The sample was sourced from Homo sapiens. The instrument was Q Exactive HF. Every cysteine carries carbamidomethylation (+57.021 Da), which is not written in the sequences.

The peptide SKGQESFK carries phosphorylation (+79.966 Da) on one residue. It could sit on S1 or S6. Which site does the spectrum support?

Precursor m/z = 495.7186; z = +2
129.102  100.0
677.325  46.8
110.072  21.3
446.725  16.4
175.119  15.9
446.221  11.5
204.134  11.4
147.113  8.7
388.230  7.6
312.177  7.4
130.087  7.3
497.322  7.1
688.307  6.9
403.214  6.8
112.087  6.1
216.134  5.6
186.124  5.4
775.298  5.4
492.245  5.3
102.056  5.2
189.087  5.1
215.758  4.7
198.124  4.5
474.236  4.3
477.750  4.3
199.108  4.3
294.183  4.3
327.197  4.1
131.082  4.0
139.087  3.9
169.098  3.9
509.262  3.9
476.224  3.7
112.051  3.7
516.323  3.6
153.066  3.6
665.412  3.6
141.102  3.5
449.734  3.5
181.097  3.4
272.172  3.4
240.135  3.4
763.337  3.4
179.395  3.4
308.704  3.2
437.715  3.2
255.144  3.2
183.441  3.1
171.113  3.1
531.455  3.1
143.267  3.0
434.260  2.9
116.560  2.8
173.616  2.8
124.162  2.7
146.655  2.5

The modification is located at S6, i.e. SKGQES[Phospho]FK. The ion evidence from b2 at 216.134 and y6 at 775.298 matches a modified S6 and not a modification on S1.

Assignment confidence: 99%
Fragment annotation: [(102.056, "imm(E)"), (129.102, "y1-H2O"), (130.087, "y1-NH3"), (147.113, "y1"), (198.124, "b2-H2O"), (199.108, "b2-NH3"), (216.134, "b2"), (255.144, "b3-H2O"), (294.183, "y2"), (403.214, "y7-H3PO4^2+"), (446.725, "p-H3PO4^2+"), (492.245, "y4-H3PO4"), (677.325, "y6-H3PO4"), (775.298, "y6")]